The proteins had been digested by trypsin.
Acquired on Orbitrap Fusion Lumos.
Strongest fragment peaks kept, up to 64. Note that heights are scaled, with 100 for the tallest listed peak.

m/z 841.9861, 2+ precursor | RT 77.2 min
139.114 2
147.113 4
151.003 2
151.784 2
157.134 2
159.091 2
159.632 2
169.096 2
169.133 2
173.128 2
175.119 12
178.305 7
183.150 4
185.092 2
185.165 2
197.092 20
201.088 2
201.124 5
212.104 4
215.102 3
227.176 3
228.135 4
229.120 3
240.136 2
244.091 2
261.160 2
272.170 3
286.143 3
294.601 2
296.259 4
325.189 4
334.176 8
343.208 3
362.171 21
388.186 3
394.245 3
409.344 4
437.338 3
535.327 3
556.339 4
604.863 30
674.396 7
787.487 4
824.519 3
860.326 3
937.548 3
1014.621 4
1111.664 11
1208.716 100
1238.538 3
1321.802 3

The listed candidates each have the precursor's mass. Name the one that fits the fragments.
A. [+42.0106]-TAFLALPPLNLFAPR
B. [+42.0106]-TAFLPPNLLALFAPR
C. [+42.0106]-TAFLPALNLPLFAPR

(B)
The b and y ion matches total 8 for A, 14 for B and 10 for C.

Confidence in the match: 99%
Explained peaks:
175.119  y1
272.170  y2
343.208  y3
674.396  y6
787.487  y7
394.245  y7^2
1014.621  y9
1111.664  y10
556.339  y10^2
1208.716  y11
604.863  y11^2
1321.802  y12
215.102  b2
362.171  b3
197.092  b2-H2O
334.176  a3
169.096  int AP
212.104  int PN
227.176  int LL
228.135  int NL
261.160  int FL
325.189  int PNL
535.327  int PPNLL